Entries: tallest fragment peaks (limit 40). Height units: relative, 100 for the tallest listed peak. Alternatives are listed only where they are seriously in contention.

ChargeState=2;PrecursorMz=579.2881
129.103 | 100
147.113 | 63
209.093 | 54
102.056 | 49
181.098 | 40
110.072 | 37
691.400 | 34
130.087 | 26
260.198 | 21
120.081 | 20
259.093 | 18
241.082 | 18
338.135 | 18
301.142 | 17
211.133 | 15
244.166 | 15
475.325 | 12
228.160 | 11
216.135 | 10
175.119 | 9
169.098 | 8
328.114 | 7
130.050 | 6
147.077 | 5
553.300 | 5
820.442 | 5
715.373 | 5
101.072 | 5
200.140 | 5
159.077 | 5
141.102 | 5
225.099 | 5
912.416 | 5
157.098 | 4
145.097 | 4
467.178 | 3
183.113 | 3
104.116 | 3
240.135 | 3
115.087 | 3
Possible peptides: {"(-17.03)-QPEESESKLK": 0.99}
Modifications: cyclisation to pyroglutamate on the N-terminus
Elemental formula: C49H80N12O20
Mass error: +0.4 ppm
Bonds covered: 6 of 9
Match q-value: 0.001
Source protein: Protein SON (Son, Q9QX47)
Location: 132-141
Species: Mus musculus
Precursor neutral mass: 1156.562 Da
Fragment matches:
y1-H2O: 129.103
y1: 147.113
b2: 209.093
Imm-E: 102.056
a2: 181.098
y6: 691.400
y1-NH3: 130.087
y2: 260.198
int EE: 259.093
int EE-H2O: 241.082
b3: 338.135
y4: 475.325
int SK: 216.135
y7: 820.442
Imm-Q: 101.072
b4: 467.178

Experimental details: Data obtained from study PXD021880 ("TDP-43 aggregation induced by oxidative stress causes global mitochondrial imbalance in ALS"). Sampled organism(s): Mus musculus. For digestion, trypsin was used. Spectrometer: Q Exactive HF. Fragments with a clear isotope pattern were recalculated as singly charged ions.